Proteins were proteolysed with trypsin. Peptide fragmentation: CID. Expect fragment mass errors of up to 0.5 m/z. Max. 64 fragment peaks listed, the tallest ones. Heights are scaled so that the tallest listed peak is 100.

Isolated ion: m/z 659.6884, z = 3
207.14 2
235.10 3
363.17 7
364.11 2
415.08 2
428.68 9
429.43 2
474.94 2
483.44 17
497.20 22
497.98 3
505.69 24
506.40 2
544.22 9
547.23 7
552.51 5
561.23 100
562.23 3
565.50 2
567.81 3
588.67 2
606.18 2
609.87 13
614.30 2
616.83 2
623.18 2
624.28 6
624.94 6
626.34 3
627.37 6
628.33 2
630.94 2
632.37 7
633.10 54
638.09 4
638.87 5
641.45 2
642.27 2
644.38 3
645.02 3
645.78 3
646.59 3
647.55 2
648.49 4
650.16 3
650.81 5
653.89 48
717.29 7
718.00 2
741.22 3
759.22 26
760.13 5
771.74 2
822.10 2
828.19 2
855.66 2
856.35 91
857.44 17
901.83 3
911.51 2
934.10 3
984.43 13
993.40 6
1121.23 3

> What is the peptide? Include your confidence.
[+229.1629]-NAESQPHQPPLNIFR
Confidence: 99%
Alternatives: nothing close

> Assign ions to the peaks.
428.68  y7++
497.20  b7++
544.22  b3+
561.23  y9++ or b8++
609.87  y10++ or b9++
653.89  p-H2O+++
717.29  y12++
741.22  b5-H2O+
759.22  b5+ or y6+
856.35  y7+ or b6+
901.83  b14++
984.43  y8+
993.40  b7+